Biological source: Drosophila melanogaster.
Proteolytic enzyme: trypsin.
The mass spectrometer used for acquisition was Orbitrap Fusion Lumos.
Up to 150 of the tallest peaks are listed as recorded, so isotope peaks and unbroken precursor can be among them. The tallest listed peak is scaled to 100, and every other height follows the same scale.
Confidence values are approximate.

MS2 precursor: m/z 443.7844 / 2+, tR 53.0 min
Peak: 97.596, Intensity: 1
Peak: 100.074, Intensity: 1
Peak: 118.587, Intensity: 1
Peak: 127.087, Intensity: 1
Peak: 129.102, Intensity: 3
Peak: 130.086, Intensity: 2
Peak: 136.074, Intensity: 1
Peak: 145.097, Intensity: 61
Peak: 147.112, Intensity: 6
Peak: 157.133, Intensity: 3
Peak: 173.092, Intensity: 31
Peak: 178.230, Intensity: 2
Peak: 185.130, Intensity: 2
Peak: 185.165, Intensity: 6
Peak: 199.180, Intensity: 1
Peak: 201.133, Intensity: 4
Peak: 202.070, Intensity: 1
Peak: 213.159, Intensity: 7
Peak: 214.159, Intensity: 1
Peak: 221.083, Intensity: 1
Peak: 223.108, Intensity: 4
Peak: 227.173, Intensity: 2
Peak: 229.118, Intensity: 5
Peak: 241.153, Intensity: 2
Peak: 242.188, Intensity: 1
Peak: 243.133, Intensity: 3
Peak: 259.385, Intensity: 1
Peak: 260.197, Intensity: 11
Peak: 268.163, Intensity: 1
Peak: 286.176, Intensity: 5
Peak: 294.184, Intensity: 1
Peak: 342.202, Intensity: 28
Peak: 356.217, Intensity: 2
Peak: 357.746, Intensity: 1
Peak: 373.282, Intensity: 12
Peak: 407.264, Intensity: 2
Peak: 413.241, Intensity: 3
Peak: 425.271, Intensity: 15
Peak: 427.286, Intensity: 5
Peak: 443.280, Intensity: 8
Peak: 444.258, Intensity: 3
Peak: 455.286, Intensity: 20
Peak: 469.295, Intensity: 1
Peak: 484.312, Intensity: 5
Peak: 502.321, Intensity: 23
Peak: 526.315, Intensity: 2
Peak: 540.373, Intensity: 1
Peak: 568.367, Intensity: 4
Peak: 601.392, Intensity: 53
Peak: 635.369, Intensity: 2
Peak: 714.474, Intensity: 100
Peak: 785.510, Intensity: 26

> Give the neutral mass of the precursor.
885.554 Da, found by subtracting 1.00728 from the m/z and multiplying the difference by 2.

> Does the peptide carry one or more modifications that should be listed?
Modifications to report: none.

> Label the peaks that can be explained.
y6 at 714.474 | a2 at 145.097 | b2 at 173.092 | EVL internal at 342.202 | y7 at 785.510 | EVLL internal at 455.286 | y3 at 373.282 | y2 at 260.197 | VL internal at 213.159 | VL-CO internal at 185.165 | y1 at 147.112 | EV internal at 229.118 | y1-H2O at 129.102 | AEVL internal at 413.241 | LL internal at 227.173 | y1-NH3 at 130.086 | y6++ at 357.746 | LL-CO internal at 199.180 | y2-H2O at 242.188

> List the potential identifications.
TAEVLLLK
Certainty: almost certain, 98%